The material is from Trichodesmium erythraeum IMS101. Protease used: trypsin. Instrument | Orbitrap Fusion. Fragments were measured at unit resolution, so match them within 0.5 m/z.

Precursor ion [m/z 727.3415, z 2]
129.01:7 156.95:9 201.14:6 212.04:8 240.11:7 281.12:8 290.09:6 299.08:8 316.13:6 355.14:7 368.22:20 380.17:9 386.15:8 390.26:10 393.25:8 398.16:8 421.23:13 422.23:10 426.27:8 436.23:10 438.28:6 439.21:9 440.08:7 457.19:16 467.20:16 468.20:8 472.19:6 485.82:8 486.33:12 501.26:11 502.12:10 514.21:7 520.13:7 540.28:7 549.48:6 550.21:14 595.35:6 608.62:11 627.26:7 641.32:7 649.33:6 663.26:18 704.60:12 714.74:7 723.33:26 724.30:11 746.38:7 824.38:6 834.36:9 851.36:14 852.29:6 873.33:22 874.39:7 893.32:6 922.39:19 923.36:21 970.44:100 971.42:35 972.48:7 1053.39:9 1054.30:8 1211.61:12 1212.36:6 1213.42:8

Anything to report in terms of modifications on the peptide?
No.

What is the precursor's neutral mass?
1452.668 Da, obtained as 2 × (m/z − 1.00728).

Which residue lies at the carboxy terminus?
That is arginine (R).

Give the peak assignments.
390.26 y3; 723.33 y6; 851.36 y7; 426.27 y7(2+); 922.39 y8; 1053.39 y9; 1211.61 y11; 501.26 y4-H2O; 649.33 y5-NH3; 834.36 y7-NH3; 514.21 b5-H2O; 724.30 y6 13C; 852.29 y7 13C

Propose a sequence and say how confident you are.
1. LESAMAQGFESQR: near certain, 99%

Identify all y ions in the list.
y3, y6, y7, y8, y9 and y11.

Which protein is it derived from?
Uncharacterized protein (Tery_4248, Q10WX6), residues 113 to 125.

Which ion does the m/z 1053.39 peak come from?
For m/z 1053.39, the assignment is y9: the last 9 residues (MAQGFESQR), charge 1+.